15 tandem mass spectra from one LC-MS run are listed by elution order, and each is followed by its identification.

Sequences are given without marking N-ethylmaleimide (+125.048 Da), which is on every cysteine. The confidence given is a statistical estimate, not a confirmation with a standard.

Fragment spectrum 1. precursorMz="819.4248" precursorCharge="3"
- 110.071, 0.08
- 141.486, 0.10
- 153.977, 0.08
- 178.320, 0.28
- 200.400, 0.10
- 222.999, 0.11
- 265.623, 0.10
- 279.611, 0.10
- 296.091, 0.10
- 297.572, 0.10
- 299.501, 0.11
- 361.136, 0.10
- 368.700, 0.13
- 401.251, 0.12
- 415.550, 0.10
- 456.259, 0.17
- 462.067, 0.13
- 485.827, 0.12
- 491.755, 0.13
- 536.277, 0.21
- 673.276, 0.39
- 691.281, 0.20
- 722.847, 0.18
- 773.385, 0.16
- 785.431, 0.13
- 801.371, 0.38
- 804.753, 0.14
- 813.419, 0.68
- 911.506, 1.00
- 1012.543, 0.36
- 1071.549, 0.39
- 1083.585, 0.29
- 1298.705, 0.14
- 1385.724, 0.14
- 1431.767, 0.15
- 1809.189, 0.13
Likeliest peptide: RALAASQSSQASSQATPSQQRPAK
Match confidence: high, 90%
PTMs: none | Error: -0.1 ppm
Marked peaks:
mz,ion
456.259,y8 2+
491.755,b10-H2O 2+
536.277,b11 2+
722.847,b15 2+
773.385,b16 2+
785.431,b8
813.419,p-H2O 3+
911.506,y8
1012.543,y9
1071.549,b11
1083.585,y10
1298.705,y12
1385.724,y13

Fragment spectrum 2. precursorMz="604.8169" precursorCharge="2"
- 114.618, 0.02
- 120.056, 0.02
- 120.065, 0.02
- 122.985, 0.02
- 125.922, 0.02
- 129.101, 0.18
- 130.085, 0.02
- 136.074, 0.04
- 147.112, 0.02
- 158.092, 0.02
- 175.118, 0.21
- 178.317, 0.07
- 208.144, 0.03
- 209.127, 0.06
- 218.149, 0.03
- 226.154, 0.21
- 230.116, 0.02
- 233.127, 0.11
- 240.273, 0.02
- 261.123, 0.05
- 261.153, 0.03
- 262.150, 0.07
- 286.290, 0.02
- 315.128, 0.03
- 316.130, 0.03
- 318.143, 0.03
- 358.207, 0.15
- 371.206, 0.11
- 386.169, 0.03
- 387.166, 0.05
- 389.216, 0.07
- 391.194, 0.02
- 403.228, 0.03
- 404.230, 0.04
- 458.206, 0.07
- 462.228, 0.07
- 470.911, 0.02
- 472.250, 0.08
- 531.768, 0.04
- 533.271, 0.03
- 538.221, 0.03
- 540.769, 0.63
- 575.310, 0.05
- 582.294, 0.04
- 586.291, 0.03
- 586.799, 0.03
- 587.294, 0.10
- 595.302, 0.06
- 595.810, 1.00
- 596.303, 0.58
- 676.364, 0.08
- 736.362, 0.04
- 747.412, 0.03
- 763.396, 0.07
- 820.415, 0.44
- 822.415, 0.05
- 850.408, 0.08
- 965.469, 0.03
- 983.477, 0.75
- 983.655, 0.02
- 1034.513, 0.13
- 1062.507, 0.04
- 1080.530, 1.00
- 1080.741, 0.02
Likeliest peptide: KPYGSTLATDR
Match confidence: very high, 99%
PTMs: none | Error: -0.4 ppm
Marked peaks:
mz,ion
136.074,Imm-Y
158.092,y1-NH3
175.118,y1
208.144,b2-H2O
209.127,b2-NH3
226.154,b2
233.127,int PY-CO
261.123,int PY
318.143,int PYG
371.206,b3-H2O
389.216,b3
391.194,y3
462.228,y4
531.768,y10-H2O 2+
533.271,b5
540.769,y10 2+
575.310,y5
595.810,p-H2O 2+
596.303,p-NH3 2+
676.364,y6
747.412,b7
763.396,y7
820.415,y8
965.469,y9-H2O
983.477,y9
1034.513,b10
1062.507,y10-H2O
1080.530,y10

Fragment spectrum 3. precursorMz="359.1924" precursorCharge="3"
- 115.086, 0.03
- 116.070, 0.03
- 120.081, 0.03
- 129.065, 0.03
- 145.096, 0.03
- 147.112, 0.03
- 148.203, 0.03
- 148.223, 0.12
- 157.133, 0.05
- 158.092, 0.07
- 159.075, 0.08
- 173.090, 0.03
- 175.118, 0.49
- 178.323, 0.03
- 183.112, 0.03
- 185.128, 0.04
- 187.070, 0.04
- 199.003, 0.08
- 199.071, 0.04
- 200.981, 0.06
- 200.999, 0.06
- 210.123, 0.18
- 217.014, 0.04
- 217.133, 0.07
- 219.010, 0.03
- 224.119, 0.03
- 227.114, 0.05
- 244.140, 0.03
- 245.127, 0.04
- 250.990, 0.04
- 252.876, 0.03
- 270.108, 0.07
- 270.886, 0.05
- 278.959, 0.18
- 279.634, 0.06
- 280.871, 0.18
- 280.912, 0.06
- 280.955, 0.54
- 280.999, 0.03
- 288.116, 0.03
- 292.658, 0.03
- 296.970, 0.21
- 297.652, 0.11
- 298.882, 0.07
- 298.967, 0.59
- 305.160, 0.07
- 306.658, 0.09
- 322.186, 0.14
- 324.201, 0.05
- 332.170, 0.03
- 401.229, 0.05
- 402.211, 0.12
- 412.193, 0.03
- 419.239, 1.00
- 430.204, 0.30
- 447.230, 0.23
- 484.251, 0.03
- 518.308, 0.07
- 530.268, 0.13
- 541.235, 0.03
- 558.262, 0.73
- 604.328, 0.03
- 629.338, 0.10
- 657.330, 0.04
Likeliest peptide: SRGEQVPFR
Match confidence: very high, 99%
PTMs: none | Error: -1.6 ppm
Marked peaks:
mz,ion
120.081,Imm-F
158.092,y1-NH3
159.075,int GE-CO
175.118,y1
187.070,int GE
210.123,y3 2+
217.133,int PF-CO
227.114,b2-NH3
244.140,b2
245.127,int PF
279.634,b5 2+
305.160,y2-NH3
322.186,y2
401.229,y3-H2O
402.211,y3-NH3
412.193,b4-H2O
419.239,y3
430.204,b4
518.308,y4
530.268,a5
541.235,b5-NH3
558.262,b5
629.338,y5-NH3
657.330,b6

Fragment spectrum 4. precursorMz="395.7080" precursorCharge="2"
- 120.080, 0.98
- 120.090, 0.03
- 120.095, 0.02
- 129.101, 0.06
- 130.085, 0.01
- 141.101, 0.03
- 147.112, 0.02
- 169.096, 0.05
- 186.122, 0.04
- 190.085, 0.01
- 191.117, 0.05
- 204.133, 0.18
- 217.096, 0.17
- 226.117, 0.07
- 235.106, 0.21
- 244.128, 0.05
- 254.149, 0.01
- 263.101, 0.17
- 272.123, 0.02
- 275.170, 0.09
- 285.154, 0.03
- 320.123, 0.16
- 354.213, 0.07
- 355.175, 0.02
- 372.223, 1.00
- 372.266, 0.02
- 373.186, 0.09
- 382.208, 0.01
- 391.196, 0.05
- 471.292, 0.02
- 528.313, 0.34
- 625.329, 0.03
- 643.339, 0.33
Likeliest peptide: FDGVPAGK
Match confidence: very high, 99%
PTMs: none | Error: -0.8 ppm
Marked peaks:
mz,ion
120.080,Imm-F
129.101,y1-H2O
130.085,y1-NH3
141.101,int PA-CO
147.112,y1
169.096,int PA
186.122,y2-H2O
204.133,y2
226.117,int PAG
235.106,a2
254.149,int GVP
263.101,b2
272.123,int DGV
275.170,y3
320.123,b3
354.213,y4-H2O
372.223,y4
471.292,y5
528.313,y6
625.329,y7-H2O
643.339,y7

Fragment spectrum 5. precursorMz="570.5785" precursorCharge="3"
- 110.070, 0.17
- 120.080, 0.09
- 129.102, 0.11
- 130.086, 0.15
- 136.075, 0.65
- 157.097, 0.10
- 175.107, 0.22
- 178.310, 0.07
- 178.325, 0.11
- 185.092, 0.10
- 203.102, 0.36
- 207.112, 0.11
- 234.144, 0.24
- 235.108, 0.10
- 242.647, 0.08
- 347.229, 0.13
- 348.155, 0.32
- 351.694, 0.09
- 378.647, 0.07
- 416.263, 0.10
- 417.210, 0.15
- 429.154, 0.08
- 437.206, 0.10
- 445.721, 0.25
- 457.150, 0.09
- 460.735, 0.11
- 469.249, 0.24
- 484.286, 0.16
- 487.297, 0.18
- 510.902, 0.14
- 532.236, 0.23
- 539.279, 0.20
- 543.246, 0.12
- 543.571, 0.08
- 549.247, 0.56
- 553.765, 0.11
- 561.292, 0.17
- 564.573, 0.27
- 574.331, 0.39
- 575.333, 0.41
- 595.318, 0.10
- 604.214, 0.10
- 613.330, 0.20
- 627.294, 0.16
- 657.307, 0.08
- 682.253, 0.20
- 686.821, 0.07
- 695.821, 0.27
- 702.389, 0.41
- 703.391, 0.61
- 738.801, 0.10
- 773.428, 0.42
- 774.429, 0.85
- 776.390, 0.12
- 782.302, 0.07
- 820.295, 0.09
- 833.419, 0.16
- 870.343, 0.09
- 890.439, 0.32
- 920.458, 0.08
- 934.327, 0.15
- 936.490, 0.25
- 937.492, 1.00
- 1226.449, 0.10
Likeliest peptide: DGM(+15.99)HFSEGGYEHISK
Match confidence: very high, 99%
PTMs: oxidation on M3 | Error: -0.9 ppm
Marked peaks:
mz,ion
110.070,Imm-H
120.080,Imm-F
129.102,y1-H2O
130.086,y1-NH3
136.075,Imm-Y
234.144,y2
242.647,y4 2+
347.229,y3
417.210,y7 2+
429.154,a4
437.206,y8-NH3 2+
445.721,y8 2+
457.150,b4
484.286,y4
532.236,y14 3+
549.247,p-CH4SO 3+
553.765,y10 2+
564.573,p-H2O 3+
595.318,y5-H2O
604.214,b5
613.330,y5
627.294,y11 2+
682.253,b12 2+
686.821,y12-H2O 2+
695.821,y12 2+
738.801,b13 2+
776.390,y6
782.302,b14 2+
820.295,b7
833.419,y7
890.439,y8
934.327,b9
1226.449,b11
Likely also present: TTYAQSAQIR, charge 2, m/z 569.80; its peaks: b2 203.102, y3 416.263, y4 487.297, y5 574.331, y6 702.389, y7 773.428, y8 936.490

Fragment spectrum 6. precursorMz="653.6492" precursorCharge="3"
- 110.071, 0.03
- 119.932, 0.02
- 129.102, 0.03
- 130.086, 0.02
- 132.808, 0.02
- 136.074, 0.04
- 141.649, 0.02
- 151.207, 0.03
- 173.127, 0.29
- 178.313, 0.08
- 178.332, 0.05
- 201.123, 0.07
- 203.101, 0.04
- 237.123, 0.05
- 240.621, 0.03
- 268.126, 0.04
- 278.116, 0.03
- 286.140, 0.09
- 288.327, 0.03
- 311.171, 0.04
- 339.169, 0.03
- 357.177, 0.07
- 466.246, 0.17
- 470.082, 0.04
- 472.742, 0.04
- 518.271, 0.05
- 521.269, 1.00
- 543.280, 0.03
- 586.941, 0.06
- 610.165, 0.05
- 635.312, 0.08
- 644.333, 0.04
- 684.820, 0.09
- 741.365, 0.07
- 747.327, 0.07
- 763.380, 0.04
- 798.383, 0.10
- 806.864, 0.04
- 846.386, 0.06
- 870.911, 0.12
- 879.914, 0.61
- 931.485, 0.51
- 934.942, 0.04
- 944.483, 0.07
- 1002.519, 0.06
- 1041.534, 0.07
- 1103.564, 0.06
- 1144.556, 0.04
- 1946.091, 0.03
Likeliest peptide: TVYNLSHSHSTVDSFHK
Match confidence: high, 90%
PTMs: none | Error: -1.3 ppm
Marked peaks:
mz,ion
110.071,Imm-H
129.102,y1-H2O
130.086,y1-NH3
136.074,Imm-Y
173.127,a2
201.123,b2
518.271,y4
684.820,y12 2+
741.365,y13 2+
798.383,y14 2+
870.911,y15-H2O 2+
879.914,y15 2+
1144.556,y10

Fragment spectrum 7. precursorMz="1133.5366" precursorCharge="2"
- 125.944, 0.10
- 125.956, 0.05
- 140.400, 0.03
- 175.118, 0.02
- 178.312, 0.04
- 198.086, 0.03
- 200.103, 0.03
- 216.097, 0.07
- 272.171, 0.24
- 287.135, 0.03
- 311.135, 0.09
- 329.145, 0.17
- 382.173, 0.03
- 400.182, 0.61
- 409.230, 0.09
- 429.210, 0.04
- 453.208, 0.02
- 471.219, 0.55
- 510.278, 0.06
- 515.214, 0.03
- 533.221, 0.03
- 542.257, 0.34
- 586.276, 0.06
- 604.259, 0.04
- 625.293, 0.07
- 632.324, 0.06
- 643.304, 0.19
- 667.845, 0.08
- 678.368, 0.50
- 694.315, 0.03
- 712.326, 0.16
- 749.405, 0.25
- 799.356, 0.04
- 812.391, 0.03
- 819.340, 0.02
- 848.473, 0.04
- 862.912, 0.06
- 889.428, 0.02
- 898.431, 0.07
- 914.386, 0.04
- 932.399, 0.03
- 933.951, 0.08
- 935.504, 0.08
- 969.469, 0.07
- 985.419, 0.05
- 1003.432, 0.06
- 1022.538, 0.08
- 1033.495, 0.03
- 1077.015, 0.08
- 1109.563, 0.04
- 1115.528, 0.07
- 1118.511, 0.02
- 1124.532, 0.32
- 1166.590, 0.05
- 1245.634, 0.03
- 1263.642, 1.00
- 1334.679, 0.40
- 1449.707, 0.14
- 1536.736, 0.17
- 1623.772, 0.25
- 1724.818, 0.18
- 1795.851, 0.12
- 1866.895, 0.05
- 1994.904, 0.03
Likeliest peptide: (+42.01)-ASQAAATSSDAPGSSSVAPATHPR
Match confidence: very high, 99%
PTMs: acetylation on the N-terminus | Error: -1.6 ppm
Marked peaks:
mz,ion
175.118,y1
198.086,int SQ-H2O
200.103,int QA
216.097,int SQ
272.171,y2
287.135,int SQA
311.135,b3-H2O
329.145,b3
382.173,b4-H2O
400.182,b4
409.230,y3
453.208,b5-H2O
471.219,b5
510.278,y4
542.257,b6
625.293,b7-H2O
632.324,y13 2+
643.304,b7
667.845,y14 2+
678.368,y6
712.326,b8-H2O
749.405,y7
799.356,b9-H2O
812.391,y17 2+
848.473,y8
862.912,y18 2+
889.428,y19-H2O 2+
898.431,y19 2+
914.386,b10-H2O
932.399,b10
933.951,y20 2+
935.504,y9
969.469,y21 2+
985.419,b11-H2O
1003.432,b11
1022.538,y10
1033.495,y22 2+
1077.015,y23 2+
1109.563,y11
1124.532,p-H2O 2+
1166.590,y12
1245.634,y13-H2O
1263.642,y13
1334.679,y14
1449.707,y15
1536.736,y16
1623.772,y17
1724.818,y18
1795.851,y19
1866.895,y20
1994.904,b22

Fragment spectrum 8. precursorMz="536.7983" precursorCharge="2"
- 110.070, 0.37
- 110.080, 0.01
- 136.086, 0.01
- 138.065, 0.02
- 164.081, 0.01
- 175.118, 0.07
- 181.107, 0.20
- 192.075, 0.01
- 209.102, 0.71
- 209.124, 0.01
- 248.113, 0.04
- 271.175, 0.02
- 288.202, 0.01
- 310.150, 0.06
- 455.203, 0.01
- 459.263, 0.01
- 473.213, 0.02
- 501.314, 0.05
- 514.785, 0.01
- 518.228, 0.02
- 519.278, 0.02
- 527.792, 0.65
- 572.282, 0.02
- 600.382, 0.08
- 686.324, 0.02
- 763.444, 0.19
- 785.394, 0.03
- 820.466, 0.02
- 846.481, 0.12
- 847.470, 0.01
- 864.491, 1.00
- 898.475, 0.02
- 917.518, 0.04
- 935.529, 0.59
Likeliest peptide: HATYVNVLR
Match confidence: very high, 99%
PTMs: none | Error: -0.4 ppm
Marked peaks:
mz,ion
110.070,Imm-H
175.118,y1
181.107,a2
209.102,b2
271.175,y2-NH3
288.202,y2
310.150,b3
455.203,b4-H2O
459.263,y8-H2O 2+
473.213,b4
501.314,y4
527.792,p-H2O 2+
572.282,b5
600.382,y5
686.324,b6
763.444,y6
785.394,b7
846.481,y7-H2O
847.470,y7-NH3
864.491,y7
898.475,b8
917.518,y8-H2O
935.529,y8

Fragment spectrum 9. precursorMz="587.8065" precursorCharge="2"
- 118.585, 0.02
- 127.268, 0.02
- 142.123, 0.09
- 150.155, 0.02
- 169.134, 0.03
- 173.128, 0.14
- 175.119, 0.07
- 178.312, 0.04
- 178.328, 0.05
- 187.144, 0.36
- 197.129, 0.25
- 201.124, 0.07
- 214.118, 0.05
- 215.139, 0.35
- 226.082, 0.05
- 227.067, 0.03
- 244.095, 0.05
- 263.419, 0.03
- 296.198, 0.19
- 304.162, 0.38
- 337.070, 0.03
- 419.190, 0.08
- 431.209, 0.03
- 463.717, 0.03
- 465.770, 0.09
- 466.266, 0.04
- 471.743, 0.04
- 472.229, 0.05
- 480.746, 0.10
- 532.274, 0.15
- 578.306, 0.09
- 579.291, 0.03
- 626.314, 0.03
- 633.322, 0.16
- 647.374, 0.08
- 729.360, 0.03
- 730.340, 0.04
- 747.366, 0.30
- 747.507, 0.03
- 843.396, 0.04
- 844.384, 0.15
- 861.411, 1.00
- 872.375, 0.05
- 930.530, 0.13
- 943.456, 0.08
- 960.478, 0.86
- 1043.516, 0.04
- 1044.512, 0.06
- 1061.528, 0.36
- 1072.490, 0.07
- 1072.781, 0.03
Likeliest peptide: ITVNNTLDER
Match confidence: very high, 99%
PTMs: none | Error: -0.4 ppm
Marked peaks:
mz,ion
173.128,int TV-CO
175.119,y1
187.144,a2
197.129,b2-H2O
201.124,int TV
214.118,int VN
215.139,b2
296.198,b3-H2O
304.162,y2
419.190,y3
431.209,y7 2+
472.229,y8-NH3 2+
480.746,y8 2+
532.274,y4
579.291,p-NH3 2+
626.314,b6-NH3
633.322,y5
729.360,y6-H2O
730.340,y6-NH3
747.366,y6
843.396,y7-H2O
844.384,y7-NH3
861.411,y7
943.456,y8-NH3
960.478,y8
1043.516,y9-H2O
1044.512,y9-H2O isotope
1061.528,y9

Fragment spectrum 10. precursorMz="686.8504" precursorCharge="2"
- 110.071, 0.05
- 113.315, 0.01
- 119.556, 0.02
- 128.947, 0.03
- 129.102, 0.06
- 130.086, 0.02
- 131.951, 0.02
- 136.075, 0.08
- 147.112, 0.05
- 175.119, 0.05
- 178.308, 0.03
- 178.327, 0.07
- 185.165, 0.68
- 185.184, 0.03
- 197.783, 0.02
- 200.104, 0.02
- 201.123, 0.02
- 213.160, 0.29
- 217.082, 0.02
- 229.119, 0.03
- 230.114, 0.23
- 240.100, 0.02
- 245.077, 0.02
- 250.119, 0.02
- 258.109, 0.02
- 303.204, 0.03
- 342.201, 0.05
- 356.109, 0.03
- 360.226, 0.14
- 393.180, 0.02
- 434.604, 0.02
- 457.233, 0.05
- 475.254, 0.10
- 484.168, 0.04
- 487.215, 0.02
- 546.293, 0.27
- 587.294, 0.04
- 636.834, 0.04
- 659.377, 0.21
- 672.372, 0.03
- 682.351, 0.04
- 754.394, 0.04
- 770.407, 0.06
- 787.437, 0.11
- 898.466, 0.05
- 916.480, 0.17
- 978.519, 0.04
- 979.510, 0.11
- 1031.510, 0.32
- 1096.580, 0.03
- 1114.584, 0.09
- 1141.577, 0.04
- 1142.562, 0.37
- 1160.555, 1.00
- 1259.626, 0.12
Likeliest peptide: IVEDEQLADGGVK
Match confidence: very high, 99%
PTMs: none | Error: -1.4 ppm
Marked peaks:
mz,ion
129.102,y1-H2O
130.086,y1-NH3
147.112,y1
185.165,a2
201.123,int VE-CO
213.160,b2
217.082,int ED-CO
229.119,int VE
230.114,int EQ-CO
240.100,int EQ-H2O
245.077,int ED
258.109,int EQ
303.204,y3
342.201,b3
360.226,y4
457.233,b4
475.254,y5
546.293,y6
659.377,y7
770.407,y8-NH3
787.437,y8
898.466,b8
916.480,y9
1031.510,y10
1160.555,y11
1259.626,y12

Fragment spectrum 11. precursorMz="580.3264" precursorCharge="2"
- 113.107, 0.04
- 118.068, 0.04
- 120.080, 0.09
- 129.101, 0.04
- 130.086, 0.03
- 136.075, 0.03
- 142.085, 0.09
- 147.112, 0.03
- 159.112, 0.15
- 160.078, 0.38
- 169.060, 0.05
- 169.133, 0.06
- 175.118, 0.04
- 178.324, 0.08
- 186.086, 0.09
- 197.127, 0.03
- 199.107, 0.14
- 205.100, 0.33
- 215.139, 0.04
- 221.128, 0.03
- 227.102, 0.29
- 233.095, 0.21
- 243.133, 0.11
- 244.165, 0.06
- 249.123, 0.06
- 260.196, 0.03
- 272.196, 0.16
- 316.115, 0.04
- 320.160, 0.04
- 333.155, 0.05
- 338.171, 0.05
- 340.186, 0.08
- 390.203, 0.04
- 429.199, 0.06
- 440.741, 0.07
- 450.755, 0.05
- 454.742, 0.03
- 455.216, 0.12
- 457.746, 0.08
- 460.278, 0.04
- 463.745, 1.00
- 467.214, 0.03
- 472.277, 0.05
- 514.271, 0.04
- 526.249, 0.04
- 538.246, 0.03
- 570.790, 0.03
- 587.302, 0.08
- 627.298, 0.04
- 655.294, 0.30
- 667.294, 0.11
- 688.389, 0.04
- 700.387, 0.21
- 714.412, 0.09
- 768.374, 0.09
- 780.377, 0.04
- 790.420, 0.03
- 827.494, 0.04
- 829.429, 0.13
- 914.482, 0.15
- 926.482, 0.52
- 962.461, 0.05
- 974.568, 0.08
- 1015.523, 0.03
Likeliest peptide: GQFIANTALPK
Match confidence: high, 90%
PTMs: none | Error: -1.3 ppm
Marked peaks:
mz,ion
120.080,Imm-F
129.101,y1-H2O
130.086,y1-NH3
147.112,y1
169.060,b2-NH3
186.086,b2
244.165,y2
333.155,b3
714.412,y7
827.494,y8
974.568,y9

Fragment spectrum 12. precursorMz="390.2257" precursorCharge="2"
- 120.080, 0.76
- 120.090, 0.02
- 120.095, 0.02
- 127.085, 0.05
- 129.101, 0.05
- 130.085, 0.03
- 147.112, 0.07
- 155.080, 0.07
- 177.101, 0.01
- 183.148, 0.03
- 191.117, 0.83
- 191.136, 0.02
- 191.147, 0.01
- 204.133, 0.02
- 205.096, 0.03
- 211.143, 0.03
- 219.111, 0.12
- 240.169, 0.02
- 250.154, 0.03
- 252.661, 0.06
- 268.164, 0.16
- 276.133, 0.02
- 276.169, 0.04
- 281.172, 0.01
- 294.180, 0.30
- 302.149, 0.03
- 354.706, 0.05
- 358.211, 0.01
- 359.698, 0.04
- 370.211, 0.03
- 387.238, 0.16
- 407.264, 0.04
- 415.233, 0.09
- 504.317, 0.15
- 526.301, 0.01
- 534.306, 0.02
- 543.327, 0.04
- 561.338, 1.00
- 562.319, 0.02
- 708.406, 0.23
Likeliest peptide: AFGPLFK
Match confidence: very high, 99%
PTMs: none | Error: -1.2 ppm
Marked peaks:
mz,ion
120.080,Imm-F
127.085,int GP-CO
129.101,y1-H2O
130.085,y1-NH3
147.112,y1
155.080,int GP
177.101,int FG-CO
183.148,int PL-CO
191.117,a2
205.096,int FG
211.143,int PL
219.111,b2
252.661,y4 2+
268.164,int GPL
276.133,b3
276.169,y2-H2O
281.172,y5 2+
294.180,y2
302.149,int FGP
354.706,y6 2+
358.211,int PLF
407.264,y3
415.233,int FGPL
504.317,y4
561.338,y5
708.406,y6

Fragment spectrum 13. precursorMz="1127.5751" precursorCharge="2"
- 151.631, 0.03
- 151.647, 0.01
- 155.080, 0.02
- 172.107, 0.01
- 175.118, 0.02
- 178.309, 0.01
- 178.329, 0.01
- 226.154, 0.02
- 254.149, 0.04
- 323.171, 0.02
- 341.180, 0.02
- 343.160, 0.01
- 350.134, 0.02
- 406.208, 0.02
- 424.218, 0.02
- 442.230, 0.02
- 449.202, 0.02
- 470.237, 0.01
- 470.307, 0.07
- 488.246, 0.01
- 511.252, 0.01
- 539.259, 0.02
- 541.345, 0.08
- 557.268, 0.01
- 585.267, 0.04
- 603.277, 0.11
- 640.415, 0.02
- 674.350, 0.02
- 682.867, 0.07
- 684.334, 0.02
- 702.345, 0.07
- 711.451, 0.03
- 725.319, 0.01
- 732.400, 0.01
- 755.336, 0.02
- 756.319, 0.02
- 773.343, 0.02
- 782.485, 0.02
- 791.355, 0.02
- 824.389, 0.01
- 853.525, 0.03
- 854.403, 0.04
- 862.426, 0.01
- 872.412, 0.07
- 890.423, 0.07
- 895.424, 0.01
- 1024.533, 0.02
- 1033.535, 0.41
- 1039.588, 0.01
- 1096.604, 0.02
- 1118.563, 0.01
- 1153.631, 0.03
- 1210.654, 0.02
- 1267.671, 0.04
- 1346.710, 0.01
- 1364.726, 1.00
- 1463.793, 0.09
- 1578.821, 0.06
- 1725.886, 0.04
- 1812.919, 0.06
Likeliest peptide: STPGVSFDVPGGGGGEAAAVAPVVR
Match confidence: very high, 99%
PTMs: none | Error: -1.5 ppm
Marked peaks:
mz,ion
155.080,int PG
175.118,y1
254.149,int PGV
341.180,int PGVS
343.160,b4
350.134,int SFD
424.218,b5-H2O
442.230,b5
449.202,int VSFD
470.307,y4
488.246,int PGVSF
511.252,b6-H2O
541.345,y5
603.277,int PGVSFD
640.415,y6
674.350,y16-NH3 2+
682.867,y16 2+
711.451,y7
732.400,y17 2+
773.343,b8-H2O
782.485,y8
791.355,b8
853.525,y9
862.426,a9
872.412,b9-H2O
890.423,b9
1024.533,y23-H2O 2+
1033.535,y23 2+
1039.588,y11
1096.604,y12
1118.563,p-H2O 2+
1153.631,y13
1210.654,y14
1267.671,y15
1346.710,y16-H2O
1364.726,y16
1463.793,y17
1578.821,y18
1725.886,y19
1812.919,y20

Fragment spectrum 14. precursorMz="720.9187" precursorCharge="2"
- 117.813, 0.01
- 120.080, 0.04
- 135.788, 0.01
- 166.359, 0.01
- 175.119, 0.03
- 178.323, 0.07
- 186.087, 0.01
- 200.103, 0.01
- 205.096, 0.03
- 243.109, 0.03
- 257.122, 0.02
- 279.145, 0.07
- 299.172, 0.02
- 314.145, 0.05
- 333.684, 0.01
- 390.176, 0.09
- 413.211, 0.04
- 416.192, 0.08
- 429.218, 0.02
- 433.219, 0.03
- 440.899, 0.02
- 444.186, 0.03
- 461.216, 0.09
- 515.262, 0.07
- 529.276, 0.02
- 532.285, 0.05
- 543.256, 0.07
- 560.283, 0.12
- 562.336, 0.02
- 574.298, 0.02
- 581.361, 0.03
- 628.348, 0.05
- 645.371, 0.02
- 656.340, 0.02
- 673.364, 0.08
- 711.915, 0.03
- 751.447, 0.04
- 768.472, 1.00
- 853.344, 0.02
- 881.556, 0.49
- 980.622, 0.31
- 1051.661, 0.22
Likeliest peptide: FGGQAVIPGNILVR
Match confidence: high, 90%
PTMs: none | Error: -1.4 ppm
Marked peaks:
mz,ion
120.080,Imm-F
175.119,y1
186.087,int GQ
200.103,int QA
205.096,b2
243.109,int GGQ
257.122,int GQA
299.172,int QAV
314.145,int GGQA
390.176,b4
433.219,a5
444.186,b5-NH3
461.216,b5
532.285,a6
543.256,b6-NH3
560.283,b6
645.371,a7
656.340,b7-NH3
673.364,b7
711.915,p-H2O 2+
751.447,y7-NH3
768.472,y7
881.556,y8
980.622,y9
1051.661,y10

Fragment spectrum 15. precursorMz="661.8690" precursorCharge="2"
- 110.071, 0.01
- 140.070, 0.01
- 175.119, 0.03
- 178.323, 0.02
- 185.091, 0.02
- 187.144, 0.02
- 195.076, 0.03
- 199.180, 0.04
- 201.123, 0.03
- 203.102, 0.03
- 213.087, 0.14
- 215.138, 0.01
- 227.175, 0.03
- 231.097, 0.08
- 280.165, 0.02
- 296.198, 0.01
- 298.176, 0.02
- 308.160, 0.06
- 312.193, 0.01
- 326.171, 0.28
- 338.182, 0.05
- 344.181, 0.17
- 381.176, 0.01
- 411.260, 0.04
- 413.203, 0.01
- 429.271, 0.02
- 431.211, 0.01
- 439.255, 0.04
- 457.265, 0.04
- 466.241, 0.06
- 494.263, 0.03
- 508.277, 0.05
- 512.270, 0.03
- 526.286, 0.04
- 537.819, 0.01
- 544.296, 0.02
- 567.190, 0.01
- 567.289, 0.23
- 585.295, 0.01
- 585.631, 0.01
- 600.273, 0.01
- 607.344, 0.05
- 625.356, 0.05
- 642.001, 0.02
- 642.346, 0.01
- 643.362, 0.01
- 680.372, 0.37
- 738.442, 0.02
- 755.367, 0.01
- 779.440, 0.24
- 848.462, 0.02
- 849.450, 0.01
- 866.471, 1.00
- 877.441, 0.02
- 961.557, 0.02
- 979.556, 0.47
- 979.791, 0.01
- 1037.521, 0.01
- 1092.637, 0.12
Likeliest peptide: ETIISVLTQYR
Match confidence: very high, 99%
PTMs: none | Error: -0.5 ppm
Marked peaks:
mz,ion
175.119,y1
187.144,int TI-CO
199.180,int II-CO
201.123,int IS
203.102,a2
213.087,b2-H2O
215.138,int TI
227.175,int II
231.097,b2
326.171,b3-H2O
338.182,y2
344.181,b3
429.271,a4
439.255,b4-H2O
457.265,b4
466.241,y3
526.286,b5-H2O
537.819,y9-H2O 2+
544.296,b5
567.289,y4
625.356,b6-H2O
643.362,b6
680.372,y5
738.442,b7-H2O
779.440,y6
848.462,y7-H2O
849.450,y7-NH3
866.471,y7
979.556,y8
1092.637,y9

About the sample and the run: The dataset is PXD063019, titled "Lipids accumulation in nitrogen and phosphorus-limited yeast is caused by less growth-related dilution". Organisms in this study: Yarrowia lipolytica and Rhodotorula toruloides. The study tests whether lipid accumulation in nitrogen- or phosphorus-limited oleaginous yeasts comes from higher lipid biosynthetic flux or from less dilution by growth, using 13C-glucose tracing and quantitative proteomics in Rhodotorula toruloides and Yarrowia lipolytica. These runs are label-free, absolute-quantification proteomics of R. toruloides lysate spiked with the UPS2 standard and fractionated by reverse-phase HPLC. Peptides were generated by digestion with trypsin. Note that fragmentation was by HCD.